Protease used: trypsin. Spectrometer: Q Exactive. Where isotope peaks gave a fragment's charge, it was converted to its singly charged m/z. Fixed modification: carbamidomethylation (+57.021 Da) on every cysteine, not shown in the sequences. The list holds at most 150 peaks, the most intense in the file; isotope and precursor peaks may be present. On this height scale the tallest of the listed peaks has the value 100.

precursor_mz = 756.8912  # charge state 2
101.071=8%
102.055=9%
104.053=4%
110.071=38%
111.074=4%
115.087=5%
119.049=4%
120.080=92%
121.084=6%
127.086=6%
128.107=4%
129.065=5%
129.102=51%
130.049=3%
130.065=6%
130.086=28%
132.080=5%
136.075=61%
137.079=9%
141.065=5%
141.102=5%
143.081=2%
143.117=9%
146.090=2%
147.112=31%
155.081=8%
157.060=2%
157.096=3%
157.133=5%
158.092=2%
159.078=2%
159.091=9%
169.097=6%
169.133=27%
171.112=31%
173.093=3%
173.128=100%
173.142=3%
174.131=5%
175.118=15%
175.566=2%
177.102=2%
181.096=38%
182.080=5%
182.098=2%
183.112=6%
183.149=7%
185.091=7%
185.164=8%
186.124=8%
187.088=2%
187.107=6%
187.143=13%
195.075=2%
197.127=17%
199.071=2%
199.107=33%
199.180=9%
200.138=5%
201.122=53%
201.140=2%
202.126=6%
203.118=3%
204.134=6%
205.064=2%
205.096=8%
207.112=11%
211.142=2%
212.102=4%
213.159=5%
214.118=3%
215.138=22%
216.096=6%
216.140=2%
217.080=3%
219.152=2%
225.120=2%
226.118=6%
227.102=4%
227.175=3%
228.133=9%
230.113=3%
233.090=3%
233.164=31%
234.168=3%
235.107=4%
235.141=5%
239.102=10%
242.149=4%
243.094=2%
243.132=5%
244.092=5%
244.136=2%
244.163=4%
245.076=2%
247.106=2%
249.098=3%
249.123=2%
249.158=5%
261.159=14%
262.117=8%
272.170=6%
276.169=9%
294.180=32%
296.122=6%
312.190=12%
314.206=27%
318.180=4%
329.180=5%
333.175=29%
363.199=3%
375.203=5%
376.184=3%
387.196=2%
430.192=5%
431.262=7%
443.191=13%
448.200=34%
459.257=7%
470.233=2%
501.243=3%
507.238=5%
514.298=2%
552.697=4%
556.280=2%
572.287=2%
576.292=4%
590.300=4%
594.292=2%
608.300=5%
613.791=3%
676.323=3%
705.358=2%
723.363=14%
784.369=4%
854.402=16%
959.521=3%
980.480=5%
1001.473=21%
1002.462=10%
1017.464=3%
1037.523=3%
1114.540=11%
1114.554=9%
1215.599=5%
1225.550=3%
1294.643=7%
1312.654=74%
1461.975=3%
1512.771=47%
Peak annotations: 147.112 is y1, 333.175 is y3, 448.200 is y4, 576.292 is y5, 723.363 is y6, 854.402 is y7, 1001.473 is y8, 501.243 is y8^2+, 1114.554 is y9, 1215.599 is y10, 608.300 is y10^2+, 1312.654 is y11, 201.122 is b2, 129.102 is y1-H2O, 130.086 is y1-NH3, 430.192 is y4-H2O, 705.358 is y6-H2O, 1294.643 is y11-H2O, 183.112 is b2-H2O, 173.128 is a2, 1512.771 is precursor, 294.180 is internal IPT-H2O, 312.190 is internal IPT, 459.257 is internal PTLF, 590.300 is internal PTLFM, 102.055 is imm. E, 104.053 is imm. M, 120.080 is imm. F, 121.084 is imm. F isotope, 174.131 is a2 isotope, 202.126 is b2 isotope
Leading candidate: SIPTLFMFKN(deam)GEK (very high, 98%)
Intensity explained: 46% | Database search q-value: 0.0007 | Order taken from the database: S1-I2, G11-E12